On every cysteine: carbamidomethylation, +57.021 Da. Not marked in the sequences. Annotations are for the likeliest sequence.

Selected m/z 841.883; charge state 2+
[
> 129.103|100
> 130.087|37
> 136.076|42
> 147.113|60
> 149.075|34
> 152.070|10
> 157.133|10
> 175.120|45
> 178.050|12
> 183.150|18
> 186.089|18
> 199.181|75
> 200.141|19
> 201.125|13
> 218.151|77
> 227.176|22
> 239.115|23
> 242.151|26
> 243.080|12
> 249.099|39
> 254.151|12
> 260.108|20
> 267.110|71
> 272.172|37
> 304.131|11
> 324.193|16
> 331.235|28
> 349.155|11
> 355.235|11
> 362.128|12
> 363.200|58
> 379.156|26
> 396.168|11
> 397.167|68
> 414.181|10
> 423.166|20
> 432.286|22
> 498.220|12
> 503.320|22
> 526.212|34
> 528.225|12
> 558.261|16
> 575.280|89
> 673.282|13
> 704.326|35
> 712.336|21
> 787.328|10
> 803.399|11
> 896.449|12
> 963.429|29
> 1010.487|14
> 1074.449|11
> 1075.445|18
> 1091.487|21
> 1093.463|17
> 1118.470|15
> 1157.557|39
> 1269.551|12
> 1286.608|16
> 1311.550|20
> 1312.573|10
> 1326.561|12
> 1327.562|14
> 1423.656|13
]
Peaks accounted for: 147.11 y1 +K | 218.15 y2 +A | 331.24 y3 +L | 432.29 y4 +T | 503.32 y5 +A | 896.45 y8 +YDD | 1010.49 y9 +N | 1157.56 y10 +F | 1286.61 y11 +E | 1423.66 y12 +H | 712.34 y12(2+) | 260.11 b2 +MQ | 397.17 b3 +H | 526.21 b4 +E | 673.28 b5 +F | 787.33 b6 +N | 129.10 y1-H2O | 130.09 y1-NH3 | 200.14 y2-H2O | 201.13 y2-NH3 | 1269.55 y11-NH3 | 243.08 b2-NH3 | 379.16 b3-H2O | 498.22 a4 | 396.17 int HEF-H2O | 414.18 int HEF | 528.23 int HEFN | 136.08 Imm-Y
Candidates:
- MQHEFNYDDATLAK, high, 99%
Share of listed intensity explained: 46% | Bond coverage: 10 of 13 | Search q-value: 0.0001 | Source protein: Formate--tetrahydrofolate ligase (ftsH, Q1PUK7) | Position in protein: 157-170 | Species: Kuenenia stuttgartiensis | Precursor neutral mass: 1681.751 Da | Residues whose order the peaks leave open: M1-Q2, Y7-D9

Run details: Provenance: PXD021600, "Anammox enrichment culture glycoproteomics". The study covers Candidatus Kuenenia stuttgartensis and Candidatus Brocadia sapporoensis. The study characterises the surface-layer protein glycosylation of anammox bacteria, mainly Ca. Kuenenia stuttgartiensis, using a new untargeted glycoproteomics approach that bins glycan masses from high-resolution shotgun proteomics data. Enrichment culture biomass and a gel-isolated putative surface-layer protein of Ca. Brocadia sapporoensis were analysed. Bead-beating lysis, TCA precipitation, reduction/alkylation, trypsin digestion, HLB desalting, optional ZIC glycopeptide enrichment or in-gel digestion; nanoLC C18 on Q Exactive Plus, DDA top10 (MS2 17K or 140K resolution). Sample conditions: material: enrichment culture biomass. Proteins were cut into peptides with trypsin. The method of fragmentation was HCD.